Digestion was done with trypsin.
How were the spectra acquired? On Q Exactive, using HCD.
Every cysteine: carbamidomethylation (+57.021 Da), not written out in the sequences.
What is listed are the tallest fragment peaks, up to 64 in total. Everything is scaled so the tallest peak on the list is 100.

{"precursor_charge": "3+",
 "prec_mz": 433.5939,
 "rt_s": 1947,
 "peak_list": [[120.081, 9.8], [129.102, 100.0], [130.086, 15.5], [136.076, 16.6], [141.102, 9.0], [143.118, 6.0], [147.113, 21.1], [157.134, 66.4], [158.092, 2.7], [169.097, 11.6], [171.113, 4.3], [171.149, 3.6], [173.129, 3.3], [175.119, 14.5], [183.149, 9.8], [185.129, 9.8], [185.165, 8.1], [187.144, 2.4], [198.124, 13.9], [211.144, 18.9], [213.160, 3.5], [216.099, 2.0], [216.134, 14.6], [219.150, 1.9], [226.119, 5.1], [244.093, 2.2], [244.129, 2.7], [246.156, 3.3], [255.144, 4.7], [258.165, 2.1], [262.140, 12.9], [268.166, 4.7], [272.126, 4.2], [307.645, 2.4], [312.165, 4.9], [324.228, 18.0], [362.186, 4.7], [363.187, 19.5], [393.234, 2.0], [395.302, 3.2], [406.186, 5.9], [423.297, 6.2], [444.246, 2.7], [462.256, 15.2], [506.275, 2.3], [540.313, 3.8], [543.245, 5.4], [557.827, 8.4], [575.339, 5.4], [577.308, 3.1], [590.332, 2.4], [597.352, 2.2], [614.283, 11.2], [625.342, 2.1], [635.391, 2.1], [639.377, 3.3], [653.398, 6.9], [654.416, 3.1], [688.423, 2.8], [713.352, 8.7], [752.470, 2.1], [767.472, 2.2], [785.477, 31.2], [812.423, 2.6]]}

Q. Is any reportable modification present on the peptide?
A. No reportable modification.

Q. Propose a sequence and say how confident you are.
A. ALGGSKPLLVTDK [0.99]

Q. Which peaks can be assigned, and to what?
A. 129.10: y(1)-H2O | 130.09: y(1)-NH3 | 147.11: y(1) | 157.13: a(2) | 185.13: b(2) | 244.13: y(2)-H2O | 262.14: y(2) | 324.23: PLL internal | 363.19: y(3) | 423.30: PLLV internal | 444.25: y(4)-H2O | 462.26: y(4) | 557.83: y(11)^2 | 575.34: y(5) | 688.42: y(6) | 767.47: y(7)-H2O | 785.48: y(7)

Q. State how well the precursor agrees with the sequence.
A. m/z (calc) = 433.5941; error = -0.5 ppm.

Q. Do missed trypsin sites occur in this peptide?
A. It has none.